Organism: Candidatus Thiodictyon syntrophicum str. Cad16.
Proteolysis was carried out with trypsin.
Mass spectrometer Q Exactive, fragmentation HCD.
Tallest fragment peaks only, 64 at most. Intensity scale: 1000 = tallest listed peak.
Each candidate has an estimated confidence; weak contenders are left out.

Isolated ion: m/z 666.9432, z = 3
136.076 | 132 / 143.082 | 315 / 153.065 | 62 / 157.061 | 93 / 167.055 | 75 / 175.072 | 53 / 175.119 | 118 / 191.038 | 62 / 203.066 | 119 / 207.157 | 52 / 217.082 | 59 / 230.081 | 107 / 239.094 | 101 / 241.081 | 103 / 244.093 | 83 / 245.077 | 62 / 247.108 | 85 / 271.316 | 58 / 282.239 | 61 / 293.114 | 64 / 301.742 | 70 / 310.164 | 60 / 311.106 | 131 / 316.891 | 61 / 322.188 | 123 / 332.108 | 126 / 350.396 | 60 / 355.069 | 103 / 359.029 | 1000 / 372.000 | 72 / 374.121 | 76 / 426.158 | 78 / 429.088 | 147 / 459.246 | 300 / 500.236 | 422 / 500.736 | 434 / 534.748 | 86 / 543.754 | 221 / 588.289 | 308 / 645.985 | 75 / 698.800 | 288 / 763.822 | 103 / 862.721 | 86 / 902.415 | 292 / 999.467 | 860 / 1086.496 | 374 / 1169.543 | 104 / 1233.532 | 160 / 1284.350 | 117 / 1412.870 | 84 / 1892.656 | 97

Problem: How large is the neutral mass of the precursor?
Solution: Applying (m/z − 1.00728) × 3 yields 1997.808 Da.

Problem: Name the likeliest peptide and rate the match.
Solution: AASDEEYM(ox)SPGQEEHFR
Estimated confidence: high, 99%

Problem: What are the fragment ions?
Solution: 136.076 [imm. Y]; 143.082 [b2]; 175.072 [int(SD-CO)]; 175.119 [y1]; 203.066 [int(SD)]; 217.082 [int(DE-CO)]; 245.077 [int(DE)]; 293.114 [int(EY)]; 311.106 [int(YM(ox))]; 322.188 [y2]; 332.108 [int(SDE)]; 374.121 [int(DEE)]; 459.246 [y3]; 500.236 [y8++]; 500.736 [y8++ isotope]; 534.748 [y9-H2O++]; 543.754 [y9++]; 588.289 [y4]; 698.800 [y11++]; 902.415 [y7]; 999.467 [y8]; 1086.496 [y9]; 1233.532 [y10]

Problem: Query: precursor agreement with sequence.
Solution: +0.8 ppm, based on a calculated m/z of 666.9427.

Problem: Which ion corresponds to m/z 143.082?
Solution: The annotation at m/z 143.082 is b2, which stands for the first 2 residues (AA), charge 1+.

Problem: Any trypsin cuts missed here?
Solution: No missed sites.

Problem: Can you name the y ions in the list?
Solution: y1, y2, y3, y4, y7, y8, y9, y10 and y11.